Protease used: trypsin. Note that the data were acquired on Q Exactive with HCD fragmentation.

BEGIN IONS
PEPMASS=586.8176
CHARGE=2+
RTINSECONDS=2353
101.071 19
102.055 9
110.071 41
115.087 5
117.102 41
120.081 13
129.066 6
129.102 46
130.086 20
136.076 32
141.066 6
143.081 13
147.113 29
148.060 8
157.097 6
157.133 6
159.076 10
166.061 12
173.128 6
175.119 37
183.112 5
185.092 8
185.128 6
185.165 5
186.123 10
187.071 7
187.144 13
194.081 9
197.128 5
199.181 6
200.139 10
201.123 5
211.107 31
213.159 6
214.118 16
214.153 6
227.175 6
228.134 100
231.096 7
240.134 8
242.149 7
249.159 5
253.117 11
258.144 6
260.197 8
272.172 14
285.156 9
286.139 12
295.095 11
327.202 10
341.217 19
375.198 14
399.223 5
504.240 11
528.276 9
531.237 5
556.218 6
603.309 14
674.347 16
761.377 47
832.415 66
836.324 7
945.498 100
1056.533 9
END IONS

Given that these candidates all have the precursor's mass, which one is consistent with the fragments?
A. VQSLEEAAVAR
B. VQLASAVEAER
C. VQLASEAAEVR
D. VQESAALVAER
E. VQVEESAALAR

The peptide is VQLASAVEAER (B).

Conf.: 99%
Annotated peaks:
101.071,immonium Q
102.055,immonium E
141.066,internal-AS-H2O
157.133,internal-LA-CO
159.076,internal-AS
175.119,y1
185.128,internal-LA
200.139,a2
211.107,b2-NH3
214.153,internal-QL-CO
228.134,b2
240.134,internal-SAV-H2O
242.149,internal-QL
258.144,internal-SAV
341.217,b3
375.198,y3
504.240,y4
528.276,y10-H2O^2
603.309,y5
674.347,y6
761.377,y7
832.415,y8
945.498,y9
1056.533,y10-NH3